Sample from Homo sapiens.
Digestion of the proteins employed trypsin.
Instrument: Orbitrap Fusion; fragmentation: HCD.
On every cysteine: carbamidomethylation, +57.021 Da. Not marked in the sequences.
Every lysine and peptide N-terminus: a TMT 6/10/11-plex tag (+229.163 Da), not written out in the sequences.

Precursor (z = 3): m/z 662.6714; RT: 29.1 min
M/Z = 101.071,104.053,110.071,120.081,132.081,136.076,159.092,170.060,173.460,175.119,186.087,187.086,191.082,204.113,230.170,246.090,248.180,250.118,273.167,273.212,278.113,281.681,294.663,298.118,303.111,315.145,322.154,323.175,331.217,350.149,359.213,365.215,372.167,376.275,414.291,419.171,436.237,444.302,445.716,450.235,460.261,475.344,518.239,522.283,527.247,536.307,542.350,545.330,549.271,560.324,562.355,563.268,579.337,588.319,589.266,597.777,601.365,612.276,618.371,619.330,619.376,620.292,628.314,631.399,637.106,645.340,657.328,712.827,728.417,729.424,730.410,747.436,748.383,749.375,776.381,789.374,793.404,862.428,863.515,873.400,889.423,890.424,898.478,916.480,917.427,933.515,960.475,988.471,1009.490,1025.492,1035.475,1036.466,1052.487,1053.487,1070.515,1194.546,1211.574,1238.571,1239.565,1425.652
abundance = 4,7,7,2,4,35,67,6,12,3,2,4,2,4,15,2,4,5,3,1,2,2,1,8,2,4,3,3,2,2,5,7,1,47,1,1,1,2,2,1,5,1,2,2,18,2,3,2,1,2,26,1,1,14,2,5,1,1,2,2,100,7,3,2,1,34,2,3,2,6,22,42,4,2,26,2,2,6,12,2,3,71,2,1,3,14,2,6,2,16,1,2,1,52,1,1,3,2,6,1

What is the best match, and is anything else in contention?
ETQGMNYWQGWK (prob. 0.99)

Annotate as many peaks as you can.
376.275 = y1, 562.355 = y2, 281.681 = y2^2, 619.376 = y3, 747.436 = y4, 933.515 = y5, 359.213 = b1, 460.261 = b2, 588.319 = b3, 645.340 = b4, 776.381 = b5, 890.424 = b6, 1053.487 = b7, 1239.565 = b8, 545.330 = y2-NH3, 273.167 = y2-NH3^2, 601.365 = y3-H2O, 729.424 = y4-H2O, 730.410 = y4-NH3, 916.480 = y5-NH3, 628.314 = b4-NH3, 873.400 = b6-NH3, 1035.475 = b7-H2O, 1036.466 = b7-NH3, 331.217 = a1, 560.324 = a3, 748.383 = a5, 862.428 = a6, 1025.492 = a7, 1211.574 = a8, 186.087 = int QG, 246.090 = int MN, 250.118 = int NY-CO, 278.113 = int NY, 303.111 = int GMN, 315.145 = int WQ, 322.154 = int YW-CO, 350.149 = int YW, 372.167 = int WQG, 101.071 = Q immonium, 104.053 = M immonium, 136.076 = Y immonium, 159.092 = W immonium, 230.170 = whole tag

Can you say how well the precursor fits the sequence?
Against the calculated m/z of 662.6696, the error is +2.6 ppm.

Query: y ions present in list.
y1, y2, y3, y4 and y5.